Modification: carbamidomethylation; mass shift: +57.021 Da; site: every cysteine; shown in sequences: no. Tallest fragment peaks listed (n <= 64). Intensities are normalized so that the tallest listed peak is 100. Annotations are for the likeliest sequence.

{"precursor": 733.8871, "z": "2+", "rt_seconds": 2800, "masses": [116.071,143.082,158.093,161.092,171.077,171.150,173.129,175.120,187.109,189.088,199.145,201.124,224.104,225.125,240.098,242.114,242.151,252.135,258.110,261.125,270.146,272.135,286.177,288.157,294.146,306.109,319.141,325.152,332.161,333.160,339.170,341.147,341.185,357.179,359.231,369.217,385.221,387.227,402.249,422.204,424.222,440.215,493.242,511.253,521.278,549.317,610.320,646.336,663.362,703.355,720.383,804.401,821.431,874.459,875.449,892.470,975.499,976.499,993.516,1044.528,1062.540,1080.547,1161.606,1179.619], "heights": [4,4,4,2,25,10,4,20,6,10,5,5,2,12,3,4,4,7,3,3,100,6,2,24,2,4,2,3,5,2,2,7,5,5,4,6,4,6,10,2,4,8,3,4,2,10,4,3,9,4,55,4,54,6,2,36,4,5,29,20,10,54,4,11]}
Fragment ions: {"175.120": "y1+", "402.249": "y3+", "549.317": "y4+", "663.362": "y5+", "720.383": "y6+", "821.431": "y7+", "892.470": "y8+", "993.516": "y9+", "1080.547": "y10+", "1179.619": "y11+", "189.088": "b2+", "288.157": "b3+", "387.227": "b4+", "158.093": "y1-NH3+", "272.135": "y2-NH3+", "385.221": "y3-NH3+", "703.355": "y6-NH3+", "874.459": "y8-H2O+", "875.449": "y8-NH3+", "975.499": "y9-H2O+", "976.499": "y9-NH3+", "1062.540": "y10-H2O+", "1161.606": "y11-H2O+", "171.077": "b2-H2O+", "270.146": "b3-H2O+", "369.217": "b4-H2O+", "161.092": "a2+", "359.231": "a4+", "171.150": "internal VV-CO", "173.129": "internal TV-CO", "187.109": "internal VS", "199.145": "internal VV", "201.124": "internal TV", "286.177": "internal VVS", "319.141": "internal GNF"}
Peptide call: STVVSTATGNFLNR
Match confidence: secure
Chemical formula: C62H103N19O22
Calculated mass: 1465.7525 Da
Precursor error: +4.9 ppm
Intensity explained: 80%
Bond coverage: 11 of 13
Protein match: Transmembrane protein 108 (TMEM108, Q6UXF1)
Location: 419-432
Residues the ladder does not order: S1-T2, L12-N13

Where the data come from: Sample from Homo sapiens. For these spectra the fragmentation method was HCD.